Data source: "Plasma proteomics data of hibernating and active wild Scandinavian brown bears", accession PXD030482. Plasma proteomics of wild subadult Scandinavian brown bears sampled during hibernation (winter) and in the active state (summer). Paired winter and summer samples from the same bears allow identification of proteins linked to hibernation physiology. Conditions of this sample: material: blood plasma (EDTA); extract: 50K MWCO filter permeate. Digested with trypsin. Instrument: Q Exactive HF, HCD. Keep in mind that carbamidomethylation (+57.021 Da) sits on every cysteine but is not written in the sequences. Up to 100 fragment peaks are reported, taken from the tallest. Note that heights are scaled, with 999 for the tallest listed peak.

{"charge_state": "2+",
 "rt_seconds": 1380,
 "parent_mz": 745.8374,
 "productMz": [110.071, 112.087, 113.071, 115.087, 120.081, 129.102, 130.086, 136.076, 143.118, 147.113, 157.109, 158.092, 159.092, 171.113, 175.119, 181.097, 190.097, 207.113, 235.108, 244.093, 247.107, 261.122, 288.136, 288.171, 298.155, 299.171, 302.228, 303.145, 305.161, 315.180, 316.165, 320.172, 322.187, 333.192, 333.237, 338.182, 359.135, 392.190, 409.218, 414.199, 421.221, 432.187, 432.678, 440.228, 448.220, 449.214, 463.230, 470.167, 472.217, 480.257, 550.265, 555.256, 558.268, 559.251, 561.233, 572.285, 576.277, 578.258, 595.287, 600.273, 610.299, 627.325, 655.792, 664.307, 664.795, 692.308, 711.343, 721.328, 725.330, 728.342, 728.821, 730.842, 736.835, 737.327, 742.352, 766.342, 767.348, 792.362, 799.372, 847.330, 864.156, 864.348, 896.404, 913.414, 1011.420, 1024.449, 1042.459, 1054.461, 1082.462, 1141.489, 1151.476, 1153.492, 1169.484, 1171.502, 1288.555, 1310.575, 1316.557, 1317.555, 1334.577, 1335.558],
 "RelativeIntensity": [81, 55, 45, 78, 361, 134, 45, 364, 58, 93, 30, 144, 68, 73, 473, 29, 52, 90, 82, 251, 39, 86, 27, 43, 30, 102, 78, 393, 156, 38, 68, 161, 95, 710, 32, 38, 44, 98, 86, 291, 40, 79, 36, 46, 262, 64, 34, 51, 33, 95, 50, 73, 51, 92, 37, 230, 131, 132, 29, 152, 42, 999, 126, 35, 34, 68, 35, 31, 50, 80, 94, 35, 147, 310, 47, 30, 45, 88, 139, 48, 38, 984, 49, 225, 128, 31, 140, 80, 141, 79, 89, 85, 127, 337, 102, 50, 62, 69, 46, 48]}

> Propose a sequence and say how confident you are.
1) YREENGDFASFR (secure, 99%)

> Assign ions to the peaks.
immonium R-NH3 at 112.087, immonium F at 120.081, immonium Y at 136.076, y1-H2O at 157.109, y1-NH3 at 158.092, y1 at 175.119, int. SF-CO at 207.113, int. SF at 235.108, int. EN at 244.093, b2-NH3 at 303.145, y2-NH3 at 305.161, b2 at 320.172, y2 at 322.187, y3-NH3 at 392.190, y3 at 409.218, a3 at 421.221, b3-NH3 at 432.187, b7++ at 432.678, b3 at 449.214, y4-NH3 at 463.230, y4 at 480.257, a4 at 550.265, b4-NH3 at 561.233, b4 at 578.258, y5-NH3 at 610.299, y5 at 627.325, y11-NH3++ at 655.792, y11++ at 664.307, y6-NH3 at 725.330, prec-H2O++ at 736.835, prec-NH3++ at 737.327, y6 at 742.352, y7 at 799.372, b7-NH3 at 847.330, b7 at 864.348, y8 at 913.414, b8 at 1011.420, y9-H2O at 1024.449, y9 at 1042.459, a9 at 1054.461, b9 at 1082.462, a10 at 1141.489, b10-H2O at 1151.476, y10-H2O at 1153.492, b10 at 1169.484, y10 at 1171.502, a11 at 1288.555, y11-NH3 at 1310.575, b11 at 1316.557, b11 13C at 1317.555

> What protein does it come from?
Histidine-rich glycoprotein (HRG, A0A452RLF2, Ursus americanus), residues 168 to 179 (not unique: other genes encoding it, 1).